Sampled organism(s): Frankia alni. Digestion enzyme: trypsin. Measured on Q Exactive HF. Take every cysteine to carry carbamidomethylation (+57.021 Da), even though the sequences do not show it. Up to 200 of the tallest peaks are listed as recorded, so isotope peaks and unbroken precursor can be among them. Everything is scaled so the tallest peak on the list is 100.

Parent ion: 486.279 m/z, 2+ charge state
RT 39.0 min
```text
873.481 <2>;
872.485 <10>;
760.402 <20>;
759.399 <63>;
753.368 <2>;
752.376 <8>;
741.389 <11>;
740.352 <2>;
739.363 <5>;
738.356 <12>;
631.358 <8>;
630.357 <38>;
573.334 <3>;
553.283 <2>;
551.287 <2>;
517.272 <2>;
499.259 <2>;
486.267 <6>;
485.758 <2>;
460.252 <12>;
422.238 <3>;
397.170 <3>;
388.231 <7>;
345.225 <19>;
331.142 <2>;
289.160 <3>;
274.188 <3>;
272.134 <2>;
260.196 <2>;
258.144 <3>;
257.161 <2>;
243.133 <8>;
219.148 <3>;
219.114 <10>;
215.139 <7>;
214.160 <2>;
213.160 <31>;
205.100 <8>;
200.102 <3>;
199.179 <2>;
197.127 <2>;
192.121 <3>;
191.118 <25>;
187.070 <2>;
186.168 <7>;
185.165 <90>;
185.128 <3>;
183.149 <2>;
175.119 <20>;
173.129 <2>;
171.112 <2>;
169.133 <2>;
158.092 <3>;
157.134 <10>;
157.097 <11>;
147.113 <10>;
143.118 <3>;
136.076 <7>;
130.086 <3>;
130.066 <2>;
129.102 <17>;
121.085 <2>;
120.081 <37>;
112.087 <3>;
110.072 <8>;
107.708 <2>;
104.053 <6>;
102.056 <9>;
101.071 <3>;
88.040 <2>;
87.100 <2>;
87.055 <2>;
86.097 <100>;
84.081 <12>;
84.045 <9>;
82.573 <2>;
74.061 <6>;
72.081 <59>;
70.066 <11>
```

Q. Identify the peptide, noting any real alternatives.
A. VLEGLDAVR
Match confidence: very strong

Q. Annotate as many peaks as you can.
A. 72.081 -> imm V; 84.045 -> imm E-H2O; 86.097 -> imm L/I; 87.100 -> imm L/I M+1; 88.040 -> imm D; 102.056 -> imm E; 112.087 -> imm R-NH3; 143.118 -> internal GL-CO; 158.092 -> y1-NH3; 171.112 -> internal GL; 175.119 -> y1; 185.165 -> a2; 186.168 -> a2 M+1; 187.070 -> internal EG; 213.160 -> b2; 215.139 -> internal LE-CO; 243.133 -> internal LE; 257.161 -> y2-NH3; 274.188 -> y2; 345.225 -> y3; 460.252 -> y4; 573.334 -> y5; 630.357 -> y6; 631.358 -> y6 M+1; 741.389 -> y7-H2O; 759.399 -> y7; 760.402 -> y7 M+1; 872.485 -> y8; 873.481 -> y8 M+1

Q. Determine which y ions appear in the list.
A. y1, y2, y3, y4, y5, y6, y7 and y8.

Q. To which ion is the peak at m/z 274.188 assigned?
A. The ion observed at m/z 274.188 is y2. It represents the last 2 residues (VR), charge 1+.

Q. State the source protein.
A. DNA gyrase subunit B (gyrB, Q0RUP2), residues 22 to 30.